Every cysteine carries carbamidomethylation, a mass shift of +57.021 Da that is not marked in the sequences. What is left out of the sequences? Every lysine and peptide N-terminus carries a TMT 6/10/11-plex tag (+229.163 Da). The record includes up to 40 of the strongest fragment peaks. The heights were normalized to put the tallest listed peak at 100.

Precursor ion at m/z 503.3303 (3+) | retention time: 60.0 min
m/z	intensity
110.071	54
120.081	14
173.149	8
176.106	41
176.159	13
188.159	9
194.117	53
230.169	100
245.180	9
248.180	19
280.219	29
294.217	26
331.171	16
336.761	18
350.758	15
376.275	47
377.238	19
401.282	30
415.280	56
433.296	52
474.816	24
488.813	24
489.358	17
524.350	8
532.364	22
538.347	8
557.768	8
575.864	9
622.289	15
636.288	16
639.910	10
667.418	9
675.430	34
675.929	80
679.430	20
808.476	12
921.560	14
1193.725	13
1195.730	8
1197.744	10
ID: KLEFVGK [firm]
Mods: only the fixed ones
Calculated mass: 1506.9742 Da
Mass error: -3.4 ppm
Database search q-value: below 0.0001
Species: Mus musculus
Measured neutral mass: 1506.969 Da
Residues the ladder does not order: none
Fragment assignments: F immonium 120.081 | tag ion 230.169 | b1++ 294.217 | b2++ 350.758 | y1 376.275 | b3++ 415.280 | y2 433.296 | b4++ 488.813 | y3 532.364 | b5++ 538.347 | y4 679.430 | y5 808.476 | y6 921.560

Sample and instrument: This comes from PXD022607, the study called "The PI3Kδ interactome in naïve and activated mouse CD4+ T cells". Sample origin: Mus musculus. Experimental condition: material: CD4+ T cell blasts; extract: streptavidin affinity purification; mixed: p110δ-AviTag vs control pull-down, unstimulated vs TCR-stimulated. Digestion was done with trypsin. Tandem mass spectra were obtained on Q Exactive Plus by means of HCD fragmentation.